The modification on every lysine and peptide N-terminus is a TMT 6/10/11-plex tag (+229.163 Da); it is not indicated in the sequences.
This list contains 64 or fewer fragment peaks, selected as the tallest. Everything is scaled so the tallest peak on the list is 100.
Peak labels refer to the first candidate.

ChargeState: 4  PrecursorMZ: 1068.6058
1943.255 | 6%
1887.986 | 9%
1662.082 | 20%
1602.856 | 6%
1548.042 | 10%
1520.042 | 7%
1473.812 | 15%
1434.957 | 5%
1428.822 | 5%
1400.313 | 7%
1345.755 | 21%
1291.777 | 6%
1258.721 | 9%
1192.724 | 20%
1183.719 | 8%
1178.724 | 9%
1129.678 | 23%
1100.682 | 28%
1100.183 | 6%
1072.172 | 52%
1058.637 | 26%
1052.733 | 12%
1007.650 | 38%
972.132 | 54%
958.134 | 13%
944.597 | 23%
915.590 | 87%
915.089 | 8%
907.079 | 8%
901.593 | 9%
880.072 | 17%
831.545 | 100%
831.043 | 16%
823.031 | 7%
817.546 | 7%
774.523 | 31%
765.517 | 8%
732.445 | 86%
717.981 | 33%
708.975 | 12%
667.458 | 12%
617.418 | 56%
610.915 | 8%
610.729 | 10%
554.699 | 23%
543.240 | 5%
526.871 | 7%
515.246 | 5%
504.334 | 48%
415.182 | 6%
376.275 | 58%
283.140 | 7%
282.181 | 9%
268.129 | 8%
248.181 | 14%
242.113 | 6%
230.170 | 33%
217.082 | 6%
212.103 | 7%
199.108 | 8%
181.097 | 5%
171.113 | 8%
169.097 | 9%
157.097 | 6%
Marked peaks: b13^2+ at 915.590, y4 at 732.445, y1 at 376.275, y3 at 617.418, b14^2+ at 972.132, b16^2+ at 1072.172, y2 at 504.334, b15^2+ at 1007.650, b9^2+ at 717.981, whole tag at 230.170, b10^2+ at 774.523, b17^2+ at 1100.682, y7 at 1058.637, y6 at 944.597, y8 at 1129.678, b11^3+ at 554.699, y10 at 1345.755, b11 at 1662.082, b19^2+ at 1192.724, b12^2+ at 880.072, y12 at 1473.812, b8^2+ at 667.458, b5 at 1052.733, b9-18^2+ at 708.975, b10 at 1548.042, b13^3+ at 610.729, internal-LPA at 282.181, y16 at 1887.986, y9 at 1258.721, internal-PA at 169.097, b10-18^2+ at 765.517, b7^2+ at 610.915, internal-PT at 199.108, internal-PT-28 at 171.113, b13-17^2+ at 907.079, b19-18^2+ at 1183.719, internal-NP at 212.103, b11-17^2+ at 823.031, b5^2+ at 526.871, a10 at 1520.042, internal-NPA at 283.140, internal-GPS at 242.113, b21^2+ at 1291.777, internal-SE at 217.082, internal-PTSE at 415.182, b14 at 1943.255, y13 at 1602.856, internal-PTSEGA at 543.240, b9 at 1434.957, internal-PT-18 at 181.097
Call: RKPVLPALTINPAIAEGPSPTSEGASEANLVDLQK
Assignment confidence: 0.99
Modified residues: only the fixed ones
Chemical formula: C181[13C]12H323N46[15N]3O58
Theoretical neutral mass: 4270.4145 Da
Intensity explained: 83%
Cleavages seen: 25 of 34
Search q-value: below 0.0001
Protein match: Dual specificity mitogen-activated protein kinase kinase 2 (MAP2K2, A0A9L0SF07)
Protein positions: 5-39
Organism: Equus caballus
Precursor neutral mass: 4270.394 Da

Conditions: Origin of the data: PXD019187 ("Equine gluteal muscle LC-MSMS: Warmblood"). Species sampled: Equus caballus. The sample: strain: Warmblood; material: gluteus medius muscle; mixed groups: myofibrillar myopathy and control horses in one TMT10 set; extract: RIPA buffer protein extract, tryptic peptides. The protease here was trypsin. Spectrometer: Q Exactive HF.